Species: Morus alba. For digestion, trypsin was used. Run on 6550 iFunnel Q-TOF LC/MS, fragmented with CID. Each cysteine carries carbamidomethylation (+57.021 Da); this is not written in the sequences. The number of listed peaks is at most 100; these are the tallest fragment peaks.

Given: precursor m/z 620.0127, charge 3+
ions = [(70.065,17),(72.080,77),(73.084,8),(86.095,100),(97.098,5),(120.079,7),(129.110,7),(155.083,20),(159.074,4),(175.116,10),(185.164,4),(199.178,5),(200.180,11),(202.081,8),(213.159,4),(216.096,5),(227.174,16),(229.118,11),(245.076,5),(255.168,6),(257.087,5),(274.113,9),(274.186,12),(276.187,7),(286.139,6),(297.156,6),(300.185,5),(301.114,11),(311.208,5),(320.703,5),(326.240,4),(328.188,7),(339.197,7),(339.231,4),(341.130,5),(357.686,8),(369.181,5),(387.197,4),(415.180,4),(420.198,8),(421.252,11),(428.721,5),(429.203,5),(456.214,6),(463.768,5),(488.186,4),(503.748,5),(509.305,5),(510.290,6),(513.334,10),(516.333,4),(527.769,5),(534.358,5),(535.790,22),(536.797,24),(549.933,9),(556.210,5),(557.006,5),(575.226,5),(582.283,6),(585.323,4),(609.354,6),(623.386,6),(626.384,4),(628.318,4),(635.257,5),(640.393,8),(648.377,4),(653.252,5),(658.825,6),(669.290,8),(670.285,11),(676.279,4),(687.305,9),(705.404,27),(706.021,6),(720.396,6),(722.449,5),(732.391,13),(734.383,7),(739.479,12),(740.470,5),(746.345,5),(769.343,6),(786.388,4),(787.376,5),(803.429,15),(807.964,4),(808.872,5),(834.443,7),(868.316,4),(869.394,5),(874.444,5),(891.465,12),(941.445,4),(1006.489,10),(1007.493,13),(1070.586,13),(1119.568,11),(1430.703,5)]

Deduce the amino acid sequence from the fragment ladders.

For precursor m/z 620.0127 and charge 3+: neutral mass 1857.016 Da.

y series, C-terminal end first, starting from the mass of water plus a proton (19.018):
y1 175.116: +156.098 = R
y2 274.186: +99.070 = V
y3 421.252: +147.066 = F
y5 648.377: +227.125 = a gap (could be A + R, or L/I + N, or Q + V, in either order)
y6 705.404: +57.027 = G
y7 834.443: +129.039 = E
y8 891.465: +57.022 = G
y9 1006.489: +115.024 = D
y10 1119.568: +113.079 = L/I
Delta (MH+ - last y): 738.46 = unidentified residues

The b-ion series, read from the N-terminus, with a start of 1.007 (one proton):
b2 227.174: +226.167 = tentatively L/I + L/I
b? 640.393: +413.219 = unidentified residues
b? 739.479: +99.086 = V

The steps fix [226.167 Da][413.219 Da]VLDGEG[227.125 Da]FVR, where a mass stands for residues that they leave open. L = Leu or Ile.

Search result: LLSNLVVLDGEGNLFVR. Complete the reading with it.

226.167: LL, 226.168 by calculation
413.219: SNLV, 413.227 by calculation
227.125: NL, 227.127 by calculation
The peptide's calculated mass is 1857.036 Da.

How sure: 90%
Ion assignments: 72.08 (imm(V)), 73.08 (imm(V) M+1), 86.10 (imm(L/I)), 120.08 (imm(F)), 175.12 (y1), 199.18 (a2), 227.17 (b2), 274.19 (y2), 286.14 (int. LDG), 301.11 (int. EGN), 328.19 (int. VLD), 415.18 (int. LDGE), 421.25 (y3), 503.75 (y9²⁺), 623.39 (b6-NH3), 640.39 (b6), 648.38 (y5), 705.40 (y6), 722.45 (b7-NH3), 739.48 (b7), 834.44 (y7), 874.44 (y8-NH3), 891.47 (y8), 1006.49 (y9), 1119.57 (y10)